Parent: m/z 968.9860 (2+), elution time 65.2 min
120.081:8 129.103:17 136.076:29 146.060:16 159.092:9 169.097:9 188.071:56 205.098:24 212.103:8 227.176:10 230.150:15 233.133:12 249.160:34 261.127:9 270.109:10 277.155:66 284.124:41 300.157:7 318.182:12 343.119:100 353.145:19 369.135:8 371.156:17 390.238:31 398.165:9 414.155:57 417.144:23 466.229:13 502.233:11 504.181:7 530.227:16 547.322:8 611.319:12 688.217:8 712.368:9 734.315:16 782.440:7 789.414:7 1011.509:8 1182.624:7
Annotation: 611.319 is y_5, 712.368 is y_6 +T, 1011.509 is y_9 +GEL, 205.098 is y_2-H2O, 318.182 is y_3-H2O, 547.322 is y_5-CH4SO, 353.145 is b_4-NH3, 120.081 is imm. F
Top hit: ASNPADSLGLGELTKM[+15.9949]LGF - 60%
Neutral mass: 1935.957 Da

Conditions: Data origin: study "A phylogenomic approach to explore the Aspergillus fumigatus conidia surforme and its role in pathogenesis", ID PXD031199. Recorded for this sample: material: conidial surface peptides (trypsin shaving); medium: potato dextrose agar. Proteolysis was carried out with trypsin. These spectra were measured on Q Exactive HF.